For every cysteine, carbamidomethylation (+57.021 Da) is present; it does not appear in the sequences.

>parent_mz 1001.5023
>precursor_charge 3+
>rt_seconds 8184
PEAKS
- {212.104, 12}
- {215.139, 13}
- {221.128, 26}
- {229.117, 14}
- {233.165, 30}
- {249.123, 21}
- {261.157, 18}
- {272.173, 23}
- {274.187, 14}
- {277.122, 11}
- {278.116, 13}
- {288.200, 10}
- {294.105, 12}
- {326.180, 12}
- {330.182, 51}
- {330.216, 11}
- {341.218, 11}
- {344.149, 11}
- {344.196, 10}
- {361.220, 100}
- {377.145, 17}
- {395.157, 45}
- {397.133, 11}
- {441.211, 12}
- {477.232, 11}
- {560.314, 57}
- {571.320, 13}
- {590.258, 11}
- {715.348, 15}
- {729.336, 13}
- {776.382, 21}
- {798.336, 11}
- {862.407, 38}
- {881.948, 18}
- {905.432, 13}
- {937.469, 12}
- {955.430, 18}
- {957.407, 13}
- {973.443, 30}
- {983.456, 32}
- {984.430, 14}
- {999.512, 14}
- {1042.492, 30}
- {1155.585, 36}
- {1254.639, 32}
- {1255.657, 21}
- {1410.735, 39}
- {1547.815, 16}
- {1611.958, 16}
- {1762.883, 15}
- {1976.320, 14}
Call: VTFLDDTTLAYASGHGVVLHETDSGLQR
ID confidence: fairly high
PTMs: none
Chemical formula: C131H204N36O45
Calculated mass: 3001.4781 Da
Protein match: Cilia- and flagella-associated protein 43 (CHLRE_08g374700v5, A0A2K3DHL8)
Protein positions: 15-42
Measured neutral mass: 3001.485 Da
Peak identities:
| m/z | ion |
|---|---|
| 560.314 | y5+ |
| 776.382 | y7+ |
| 905.432 | y8+ |
| 1042.492 | y9+ |
| 1155.585 | y10+ |
| 1254.639 | y11+ |
| 1410.735 | y13+ |
| 1547.815 | y14+ |
| 1762.883 | y17+ |
| 881.948 | y17++ |
| 330.182 | b3-H2O+ |
| 477.232 | int. TFLD |

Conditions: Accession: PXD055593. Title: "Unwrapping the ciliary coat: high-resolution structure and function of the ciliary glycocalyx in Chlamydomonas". The biological material was derived from Chlamydomonas reinhardtii. Experimental condition: strain: M32; genotype: wild type; material: isolated cilia. Proteins were cut into peptides with trypsin. The measurements used Q Exactive HF as the mass spectrometer and HCD for fragmentation.